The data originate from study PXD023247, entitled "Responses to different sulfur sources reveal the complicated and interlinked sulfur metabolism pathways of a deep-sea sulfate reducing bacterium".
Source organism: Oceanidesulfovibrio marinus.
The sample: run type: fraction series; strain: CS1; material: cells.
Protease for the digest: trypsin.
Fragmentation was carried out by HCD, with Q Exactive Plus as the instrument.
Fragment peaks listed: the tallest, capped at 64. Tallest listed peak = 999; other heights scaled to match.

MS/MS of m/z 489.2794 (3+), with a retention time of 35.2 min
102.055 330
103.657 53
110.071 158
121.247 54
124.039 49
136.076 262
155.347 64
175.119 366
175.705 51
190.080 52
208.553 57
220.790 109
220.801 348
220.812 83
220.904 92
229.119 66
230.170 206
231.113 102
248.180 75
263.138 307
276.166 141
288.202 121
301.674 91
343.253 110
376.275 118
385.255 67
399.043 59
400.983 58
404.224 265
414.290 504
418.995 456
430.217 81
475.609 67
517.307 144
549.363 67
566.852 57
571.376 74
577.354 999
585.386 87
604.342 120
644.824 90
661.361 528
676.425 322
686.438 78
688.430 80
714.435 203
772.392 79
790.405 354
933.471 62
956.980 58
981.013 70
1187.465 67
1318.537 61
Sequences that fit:
1) (tmt)-LAYVEGSLQTR, 99%
Modifications: a TMT 6/10/11-plex tag on the N-terminus; Formula: C62[13C]4H109N16[15N]O20; Theoretical neutral mass: 1464.8139 Da; Mass error: +1.7 ppm; Backbone bonds with an ion: 10 of 10; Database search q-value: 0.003; Source protein: Single-stranded DNA-binding protein (DQK91_13305, A0A6P1ZJ08); Protein's organism: Oceanidesulfovibrio marinus; Neutral mass: 1464.816 Da; Residues whose order the peaks leave open: none
Peaks accounted for: b3 = 577.354, y6 = 661.361, b2 = 414.290, y1 = 175.119, y7 = 790.405, immonium E = 102.055, b4 = 676.425, int(YV) = 263.138, y3 = 404.224, immonium Y = 136.076, tag ion = 230.170, y4 = 517.307, y2 = 276.166, y5 = 604.342, b1 = 343.253, y7-H2O = 772.392, a3 = 549.363, int(VE) = 229.119